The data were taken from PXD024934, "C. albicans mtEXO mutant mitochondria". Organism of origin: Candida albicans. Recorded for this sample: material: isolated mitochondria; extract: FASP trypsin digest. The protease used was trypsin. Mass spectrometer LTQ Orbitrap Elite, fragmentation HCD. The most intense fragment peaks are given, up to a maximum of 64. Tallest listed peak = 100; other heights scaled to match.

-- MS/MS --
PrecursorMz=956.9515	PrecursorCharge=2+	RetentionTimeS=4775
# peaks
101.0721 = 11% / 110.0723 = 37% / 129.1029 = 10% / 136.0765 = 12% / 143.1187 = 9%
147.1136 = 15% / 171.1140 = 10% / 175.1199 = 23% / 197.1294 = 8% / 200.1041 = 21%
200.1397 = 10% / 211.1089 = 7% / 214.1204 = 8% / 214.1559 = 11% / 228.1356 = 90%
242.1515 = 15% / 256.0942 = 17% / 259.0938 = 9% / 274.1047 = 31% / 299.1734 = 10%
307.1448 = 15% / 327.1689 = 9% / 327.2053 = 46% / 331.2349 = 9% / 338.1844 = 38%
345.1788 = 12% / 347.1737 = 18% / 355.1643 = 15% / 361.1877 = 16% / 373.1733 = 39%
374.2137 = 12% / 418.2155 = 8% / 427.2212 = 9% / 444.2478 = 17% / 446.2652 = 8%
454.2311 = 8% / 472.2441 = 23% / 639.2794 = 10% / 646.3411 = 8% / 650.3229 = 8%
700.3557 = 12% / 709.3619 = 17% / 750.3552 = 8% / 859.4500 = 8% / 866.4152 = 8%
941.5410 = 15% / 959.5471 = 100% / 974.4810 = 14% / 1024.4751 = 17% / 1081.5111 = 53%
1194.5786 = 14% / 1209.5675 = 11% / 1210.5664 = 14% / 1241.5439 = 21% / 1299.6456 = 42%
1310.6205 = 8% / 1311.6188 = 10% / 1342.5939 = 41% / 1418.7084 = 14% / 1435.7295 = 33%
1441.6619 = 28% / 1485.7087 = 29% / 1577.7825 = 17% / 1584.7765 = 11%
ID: VN[Deamidated]SAVVTC[Carbamidomethyl]PAYFNDAQR
Confidence: very likely, 85%
Elemental formula: C82H125N23O28S | Precursor mass error: +5.2 ppm | Share of listed intensity explained: 31% | Cleavages seen: 9 of 16 | Protein match: Heat shock protein SSC1, mitochondrial (SSC1, P83784) | Location: 164-180 | Protein's organism: Candida albicans | Order not shown by the fragments: V1-A4, P9-Y11, N13-D14, A15-Q16
Peak labels: 101.0721: immonium Q; 136.0765: immonium Y; 175.1199: y1; 256.0942: internal N[Deamidated]SA-H2O; 274.1047: internal N[Deamidated]SA; 345.1788: a4; 355.1643: b4-H2O; 373.1733: b4; 374.2137: y3; 444.2478: a5; 454.2311: b5-H2O; 472.2441: b5; 750.3552: y6; 1081.5111: y9; 1241.5439: y10; 1310.6205: b12; 1311.6188: b12 isotope; 1342.5939: y11; 1441.6619: y12